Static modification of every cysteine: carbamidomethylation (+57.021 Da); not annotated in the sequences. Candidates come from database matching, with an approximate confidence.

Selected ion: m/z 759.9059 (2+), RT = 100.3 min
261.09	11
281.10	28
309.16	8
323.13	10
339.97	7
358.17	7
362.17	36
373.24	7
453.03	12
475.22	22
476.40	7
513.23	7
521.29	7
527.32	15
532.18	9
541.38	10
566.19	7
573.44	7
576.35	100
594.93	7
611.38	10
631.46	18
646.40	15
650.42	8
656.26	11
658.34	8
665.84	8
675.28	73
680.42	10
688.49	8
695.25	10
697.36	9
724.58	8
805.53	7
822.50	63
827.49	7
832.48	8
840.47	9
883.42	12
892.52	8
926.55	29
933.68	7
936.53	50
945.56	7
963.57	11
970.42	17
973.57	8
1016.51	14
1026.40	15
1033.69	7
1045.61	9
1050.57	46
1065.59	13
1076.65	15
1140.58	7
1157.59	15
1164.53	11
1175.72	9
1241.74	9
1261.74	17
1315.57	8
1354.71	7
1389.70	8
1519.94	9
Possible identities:
  IGSPNNNFVTLTNK 99%
PTMs: none | Theoretical neutral mass: 1517.7838 Da | Mass error: +8.8 ppm | Explained intensity: 57% | Backbone bonds with an ion: 10 of 13 | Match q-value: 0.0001 | Precursor neutral mass: 1517.797 Da | Order not fixed by the main ion series: I1-S3, N13-K14
Ion assignments:
| m/z | ion |
|---|---|
| 261.09 | y2 +NK |
| 362.17 | y3 +T |
| 475.22 | y4 +L |
| 576.35 | y5 +T |
| 675.28 | y6 +V |
| 822.50 | y7 +F |
| 936.53 | y8 +N |
| 1050.57 | y9 +N |
| 1164.53 | y10 +N |
| 1261.74 | y11 +P |
| 631.46 | y11^2+ |
| 697.36 | b7 |
| 1157.59 | b11 |
| 658.34 | y6-NH3 |
| 805.53 | y7-NH3 |
| 665.84 | y12-H2O^2+ |
| 566.19 | b6-NH3 |
| 827.49 | b8-NH3 |
| 1026.40 | b10-H2O |
| 1140.58 | b11-NH3 |
| 1354.71 | b13-H2O |
| 1016.51 | a10 |
| 476.40 | y4 iso1 |

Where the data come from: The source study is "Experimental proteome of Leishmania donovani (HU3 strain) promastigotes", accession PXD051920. The sample was prepared from Leishmania donovani. Mid-log promastigotes lysed in SDS/urea buffer; S-Trap trypsin digestion or short-run SDS-PAGE in-gel digestion with trypsin or chymotrypsin; C18 desalting; nanoLC (180 min gradient, C18) on LTQ-Orbitrap Velos Pro, top-20 DDA with dynamic exclusion. Sample conditions: strain: HU3; material: promastigote cells; time: mid-logarithmic growth phase; medium: RPMI with 10% fetal bovine serum and hemin. Enzymatic digestion was performed using trypsin. The instrument used was LTQ Orbitrap Velos. MS2 resolution: low (0.5 m/z tolerance).